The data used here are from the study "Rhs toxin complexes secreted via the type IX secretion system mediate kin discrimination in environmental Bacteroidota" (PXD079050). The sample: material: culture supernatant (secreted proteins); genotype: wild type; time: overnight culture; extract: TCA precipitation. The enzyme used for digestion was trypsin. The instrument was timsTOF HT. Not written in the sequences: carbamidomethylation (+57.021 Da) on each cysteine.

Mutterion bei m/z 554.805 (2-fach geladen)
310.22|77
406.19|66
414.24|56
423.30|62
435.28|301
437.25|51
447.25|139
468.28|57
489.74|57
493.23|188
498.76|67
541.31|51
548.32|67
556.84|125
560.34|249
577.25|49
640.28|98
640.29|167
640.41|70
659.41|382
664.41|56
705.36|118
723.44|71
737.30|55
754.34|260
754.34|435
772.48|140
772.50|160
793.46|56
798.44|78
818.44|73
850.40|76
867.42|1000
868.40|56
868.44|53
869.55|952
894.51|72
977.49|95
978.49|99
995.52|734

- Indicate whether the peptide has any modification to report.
  No reportable modification.

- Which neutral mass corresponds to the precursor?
  It is 1107.595 Da, since (m/z − 1.00728) × 2 gives that value.

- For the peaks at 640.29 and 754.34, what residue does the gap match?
  The distance between the peaks is 114.05, which fits the residue mass of asparagine (N), 114.04.

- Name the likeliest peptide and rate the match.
  IKLNFSDGSK - 99%

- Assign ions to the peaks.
  406.19 y(4), 489.74 y(9)-NH3^2, 493.23 y(5), 640.29 y(6), 737.30 y(7)-NH3, 754.34 y(7), 818.44 b(7), 850.40 y(8)-NH3, 867.42 y(8), 977.49 y(9)-H2O, 978.49 y(9)-NH3, 995.52 y(9)

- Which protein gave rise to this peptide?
  Uncharacterized protein (D1632_15285, A0A3M7LAC5), residues 143 to 152 (other genes whose proteins hold it: 1).

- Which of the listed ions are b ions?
  b7.